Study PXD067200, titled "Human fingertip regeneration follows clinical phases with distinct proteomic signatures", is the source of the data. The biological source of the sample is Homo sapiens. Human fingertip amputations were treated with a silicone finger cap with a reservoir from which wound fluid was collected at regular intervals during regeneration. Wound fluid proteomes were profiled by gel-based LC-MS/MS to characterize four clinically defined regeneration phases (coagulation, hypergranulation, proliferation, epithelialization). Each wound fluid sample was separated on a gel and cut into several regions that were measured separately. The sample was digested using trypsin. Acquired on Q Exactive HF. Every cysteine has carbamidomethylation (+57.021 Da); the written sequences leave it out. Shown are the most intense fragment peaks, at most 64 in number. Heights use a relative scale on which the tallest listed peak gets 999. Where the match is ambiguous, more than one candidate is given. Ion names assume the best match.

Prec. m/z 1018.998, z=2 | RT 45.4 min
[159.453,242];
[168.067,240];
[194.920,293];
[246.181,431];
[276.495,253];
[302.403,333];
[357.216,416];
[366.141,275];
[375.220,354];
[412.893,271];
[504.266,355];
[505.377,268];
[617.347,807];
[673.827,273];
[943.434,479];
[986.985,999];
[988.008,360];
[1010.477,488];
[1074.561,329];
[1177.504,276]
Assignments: y2 246.181, y3 375.220, y4 504.266, y5 617.347, b8 943.434, b10 1177.504, y3-H2O 357.216, parent-CH4SO++ 986.985, parent-NH3++ 1010.477
Top candidate: ETEGLRQEM[Oxidation]SKDLEEVK
Conf.: 0.90
PTMs: oxidation on M9
Calculated mass: 2035.9732 Da
Explained intensity: 59%
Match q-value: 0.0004
From protein: Apolipoprotein A-I (APOA1, P02647)
Taxon: Homo sapiens
Stretches of unproven order: E1-E8, M9-S10, K11-D12, V16-K17